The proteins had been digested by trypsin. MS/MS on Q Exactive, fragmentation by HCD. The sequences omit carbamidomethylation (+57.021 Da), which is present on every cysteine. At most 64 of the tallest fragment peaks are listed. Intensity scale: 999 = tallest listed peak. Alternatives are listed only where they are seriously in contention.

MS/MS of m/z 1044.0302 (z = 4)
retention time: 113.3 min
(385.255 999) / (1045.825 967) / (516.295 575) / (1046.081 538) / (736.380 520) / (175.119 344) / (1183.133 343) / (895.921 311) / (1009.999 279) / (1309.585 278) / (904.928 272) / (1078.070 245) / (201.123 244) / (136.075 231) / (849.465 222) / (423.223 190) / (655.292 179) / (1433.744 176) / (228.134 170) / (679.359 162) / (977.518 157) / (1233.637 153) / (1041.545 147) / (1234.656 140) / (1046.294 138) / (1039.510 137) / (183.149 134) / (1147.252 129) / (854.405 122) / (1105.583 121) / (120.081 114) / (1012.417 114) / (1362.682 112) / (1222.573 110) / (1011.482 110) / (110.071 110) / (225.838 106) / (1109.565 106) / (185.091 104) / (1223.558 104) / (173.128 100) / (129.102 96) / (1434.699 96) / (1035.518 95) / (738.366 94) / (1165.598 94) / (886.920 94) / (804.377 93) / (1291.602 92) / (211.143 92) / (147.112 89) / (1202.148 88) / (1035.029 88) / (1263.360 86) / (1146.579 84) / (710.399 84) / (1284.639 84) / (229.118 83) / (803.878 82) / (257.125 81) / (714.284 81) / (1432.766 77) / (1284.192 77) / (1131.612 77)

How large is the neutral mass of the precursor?
Evaluating 4 × (m/z − 1.00728) gives 4172.092 Da.

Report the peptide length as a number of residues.
A total of 39 residues.

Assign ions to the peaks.
y1 +R (175.119); y3 +PL (385.255); y4 +M (516.295); y5 +Y (679.359); y6 +G (736.380); y7 +L (849.465); y8 +Q (977.518); y9 +Q (1105.583); y10 +Q (1233.637); y11 +E (1362.682); y19++ (1078.070); y21++ +PL (1183.133); y23++ +TT (1284.192); y26++ +PSL (1432.766); b2 +VT (201.123); b6 (714.284); b10 (1012.417); b13 +PLS (1309.585); b13++ (655.292); b16++ +PSL (803.878); b17++ +T (854.405); b18++ +T (904.928); b20++ +PL (1009.999); b18-H2O++ (895.921); a2 (173.128); internal-PL-CO (183.149); internal-PS (185.091); internal-PL (211.143); internal-LD (229.118); internal-QQ (257.125); internal-PPLD (423.223); immonium H (110.071); immonium Y (136.075); b16++ M+1 (804.377)

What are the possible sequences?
{"VTDHTCPSGGPLSPSLTTPLPPLDISVAEQQQLGYMPLR": 0.99}

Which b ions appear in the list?
b2, b6, b10, b13, b16, b17, b18 and b20.

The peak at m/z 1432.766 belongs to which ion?
That's y26++ at m/z 1432.766, in other words the last 26 residues (PSLTTPLPPLDISVAEQQQLGYMPLR), charge 2+.

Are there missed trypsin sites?
Zero.

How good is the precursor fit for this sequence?
Theoretical m/z = 1044.0303, thus error = -0.1 ppm.